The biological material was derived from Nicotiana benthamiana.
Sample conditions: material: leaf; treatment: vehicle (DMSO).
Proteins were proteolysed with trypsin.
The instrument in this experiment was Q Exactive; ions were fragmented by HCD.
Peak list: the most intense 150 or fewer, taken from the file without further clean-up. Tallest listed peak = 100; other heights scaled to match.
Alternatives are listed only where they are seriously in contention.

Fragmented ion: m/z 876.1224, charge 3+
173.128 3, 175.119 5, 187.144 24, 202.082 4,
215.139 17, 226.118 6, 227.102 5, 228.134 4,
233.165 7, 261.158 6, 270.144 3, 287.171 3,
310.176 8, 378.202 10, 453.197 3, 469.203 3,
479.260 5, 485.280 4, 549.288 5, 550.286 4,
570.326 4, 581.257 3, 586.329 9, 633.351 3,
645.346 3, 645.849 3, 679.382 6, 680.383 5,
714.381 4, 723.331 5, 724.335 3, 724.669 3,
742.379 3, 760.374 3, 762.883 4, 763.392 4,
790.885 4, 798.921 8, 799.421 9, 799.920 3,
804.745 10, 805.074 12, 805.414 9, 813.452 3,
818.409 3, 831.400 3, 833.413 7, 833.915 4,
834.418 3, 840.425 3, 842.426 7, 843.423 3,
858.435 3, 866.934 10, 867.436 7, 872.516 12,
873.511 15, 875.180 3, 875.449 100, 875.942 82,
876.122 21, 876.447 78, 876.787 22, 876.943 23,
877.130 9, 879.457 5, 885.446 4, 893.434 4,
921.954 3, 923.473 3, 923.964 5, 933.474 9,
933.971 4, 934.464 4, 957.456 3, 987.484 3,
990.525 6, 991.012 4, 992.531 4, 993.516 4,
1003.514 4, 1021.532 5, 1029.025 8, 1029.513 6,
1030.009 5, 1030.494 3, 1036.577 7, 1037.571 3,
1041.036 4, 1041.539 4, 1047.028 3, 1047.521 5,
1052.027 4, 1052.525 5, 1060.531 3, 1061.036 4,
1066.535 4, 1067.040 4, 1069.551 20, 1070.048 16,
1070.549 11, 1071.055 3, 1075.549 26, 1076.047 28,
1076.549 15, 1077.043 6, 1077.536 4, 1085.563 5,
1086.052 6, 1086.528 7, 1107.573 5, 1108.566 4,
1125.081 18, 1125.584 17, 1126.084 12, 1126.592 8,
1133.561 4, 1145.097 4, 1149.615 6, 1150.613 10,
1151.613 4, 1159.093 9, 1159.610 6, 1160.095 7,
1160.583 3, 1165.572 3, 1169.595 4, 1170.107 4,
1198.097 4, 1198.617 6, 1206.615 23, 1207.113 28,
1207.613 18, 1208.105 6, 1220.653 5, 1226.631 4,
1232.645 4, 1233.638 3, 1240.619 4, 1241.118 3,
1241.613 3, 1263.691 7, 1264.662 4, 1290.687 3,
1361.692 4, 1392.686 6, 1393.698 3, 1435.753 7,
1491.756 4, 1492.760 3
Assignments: 310.176 -> y2 +YK | 570.326 -> y4 +LF | 1198.617 -> y9 | 742.379 -> y11^2 +RE | 798.921 -> y12^2 +I | 933.474 -> y15^2 +PGD | 1047.028 -> y17^2 +NL | 1075.549 -> y18^2 +G | 1125.081 -> y19^2 +V | 1206.615 -> y20^2 +Y | 804.745 -> y20^3 | 215.139 -> b2 +TI | 378.202 -> b3 +Y | 1029.025 -> b18^2 | 1085.563 -> b19^2 +L | 1159.093 -> b20^2 +F | 1240.619 -> b21^2 +Y | 1066.535 -> y18-H2O^2 | 1198.097 -> y20-NH3^2 | 187.144 -> a2 | 876.122 -> prec^3 | 799.421 -> y12^2 13C | 799.920 -> y12^2 13C2 | 805.074 -> y20^3 13C | 805.414 -> y20^3 13C2 | 933.971 -> y15^2 13C | 1047.521 -> y17^2 13C | 1067.040 -> y18-H2O^2 13C | 1076.047 -> y18^2 13C | 1076.549 -> y18^2 13C2 | 1077.043 -> y18^2 13C3 | 1125.584 -> y19^2 13C | 1126.084 -> y19^2 13C2 | 1126.592 -> y19^2 13C3 | 1207.113 -> y20^2 13C | 1207.613 -> y20^2 13C2 | 1208.105 -> y20^2 13C3 | 1241.118 -> b21^2 13C | 1241.613 -> b21^2 13C2
Match: TIYVGNLPGDIREREVEDLFYK
Estimated probability: 0.50
Runners-up: TLYVGNLPGDIREREVEDLFYK (confidence 0.50)
I/L variants: identical fragment masses.
Observed mass: 2625.345 Da